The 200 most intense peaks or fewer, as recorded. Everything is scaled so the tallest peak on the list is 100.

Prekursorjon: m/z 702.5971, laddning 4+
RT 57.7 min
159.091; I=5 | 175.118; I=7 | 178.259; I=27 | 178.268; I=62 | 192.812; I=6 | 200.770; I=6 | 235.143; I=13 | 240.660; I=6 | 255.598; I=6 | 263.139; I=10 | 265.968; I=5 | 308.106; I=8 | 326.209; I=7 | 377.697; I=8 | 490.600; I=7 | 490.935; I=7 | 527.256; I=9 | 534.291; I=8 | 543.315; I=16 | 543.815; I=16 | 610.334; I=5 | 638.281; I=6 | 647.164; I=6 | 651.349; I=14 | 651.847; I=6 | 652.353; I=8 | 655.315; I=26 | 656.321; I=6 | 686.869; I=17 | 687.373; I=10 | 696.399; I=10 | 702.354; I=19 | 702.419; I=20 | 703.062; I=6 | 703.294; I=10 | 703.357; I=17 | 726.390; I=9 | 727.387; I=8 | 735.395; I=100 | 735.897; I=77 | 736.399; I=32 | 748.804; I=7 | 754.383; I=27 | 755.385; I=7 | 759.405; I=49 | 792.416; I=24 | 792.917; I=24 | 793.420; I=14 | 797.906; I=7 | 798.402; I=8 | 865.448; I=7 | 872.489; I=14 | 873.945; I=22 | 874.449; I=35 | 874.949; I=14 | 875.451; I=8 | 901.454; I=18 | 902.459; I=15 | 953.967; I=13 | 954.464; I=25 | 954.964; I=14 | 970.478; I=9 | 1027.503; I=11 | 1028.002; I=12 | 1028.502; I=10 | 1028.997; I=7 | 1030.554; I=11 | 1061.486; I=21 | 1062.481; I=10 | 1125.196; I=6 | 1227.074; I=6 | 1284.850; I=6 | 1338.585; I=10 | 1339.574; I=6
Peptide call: ARPSDQVFC[Carbamidomethyl]YNPATDTWSAVRPLR, probability 90%
Mods: carbamidomethylation on C9
Elemental formula: C123H187N37O37S
Share of listed intensity explained: 66%
Residues whose order the peaks leave open: A1-D5, T14-D15, T16-L23
What each peak is:
ion	m/z
immonium W	159.091
y1	175.118
internal-FC[Carbamidomethyl]	308.106
b7 2+	377.697
y13 3+	490.600
y13 3+ M+1	490.935
b5	527.256
y9 2+	543.315
y9 2+ M+1	543.815
b6-NH3	638.281
y11 2+	651.349
y11 2+ M+1	651.847
y11 2+ M+2	652.353
b6	655.315
b6 M+1	656.321
y12 2+	686.869
y12 2+ M+1	687.373
y13-H2O 2+	726.390
y13 2+	735.395
y13 2+ M+1	735.897
y13 2+ M+2	736.399
b7	754.383
b7 M+1	755.385
y14 2+	792.416
y14 2+ M+1	792.917
y14 2+ M+2	793.420
y15-NH3 2+	865.448
y15 2+	873.945
y15 2+ M+1	874.449
y15 2+ M+2	874.949
y15 2+ M+3	875.451
b8	901.454
b8 M+1	902.459
y16 2+	953.967
y16 2+ M+1	954.464
y16 2+ M+2	954.964
y17 2+	1027.503
y17 2+ M+1	1028.002
y17 2+ M+2	1028.502
y17 2+ M+3	1028.997
b9	1061.486
b9 M+1	1062.481
b11	1338.585

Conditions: Sample details: organism: Papio (baboon). enzyme=trypsin. The instrument was Orbitrap Fusion Lumos, and the fragmentation method was HCD.